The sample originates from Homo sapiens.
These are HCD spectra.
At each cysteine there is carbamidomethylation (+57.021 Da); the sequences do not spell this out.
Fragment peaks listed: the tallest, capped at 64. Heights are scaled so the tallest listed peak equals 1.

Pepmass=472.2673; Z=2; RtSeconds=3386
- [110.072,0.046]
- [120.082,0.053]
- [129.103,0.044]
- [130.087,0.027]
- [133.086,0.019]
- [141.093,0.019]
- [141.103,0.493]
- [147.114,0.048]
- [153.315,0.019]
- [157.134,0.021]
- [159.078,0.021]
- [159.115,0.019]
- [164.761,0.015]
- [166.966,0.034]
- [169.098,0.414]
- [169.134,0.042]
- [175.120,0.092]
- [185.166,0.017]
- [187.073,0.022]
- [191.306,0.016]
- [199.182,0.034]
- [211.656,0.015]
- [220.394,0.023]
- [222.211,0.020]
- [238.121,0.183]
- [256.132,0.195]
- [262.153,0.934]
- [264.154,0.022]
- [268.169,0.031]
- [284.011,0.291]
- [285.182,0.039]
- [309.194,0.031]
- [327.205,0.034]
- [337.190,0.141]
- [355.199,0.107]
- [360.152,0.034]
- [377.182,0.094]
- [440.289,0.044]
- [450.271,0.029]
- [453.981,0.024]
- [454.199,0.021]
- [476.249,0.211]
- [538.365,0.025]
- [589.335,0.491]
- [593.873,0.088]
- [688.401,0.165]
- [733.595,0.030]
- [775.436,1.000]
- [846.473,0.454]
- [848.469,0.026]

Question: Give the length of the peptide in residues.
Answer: Peptide length = 9 residues.

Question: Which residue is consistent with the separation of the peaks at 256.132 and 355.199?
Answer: Spacing 99.067 -> valine (V), residue mass 99.068.

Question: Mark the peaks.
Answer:
  175.120 y1 +R
  262.153 y2 +S
  377.182 y3 +D
  476.249 y4 +V
  589.335 y5 +L
  688.401 y6 +V
  775.436 y7 +S
  846.473 y8 +A
  169.098 b2 +PA
  256.132 b3 +S
  355.199 b4 +V
  360.152 y3-17
  238.121 b3-18
  337.190 b4-18
  450.271 b5-18
  141.103 a2
  327.205 a4
  159.078 int(AS)

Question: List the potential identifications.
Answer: PASVLVDSR
How sure: confident, 99%
Other candidates: none found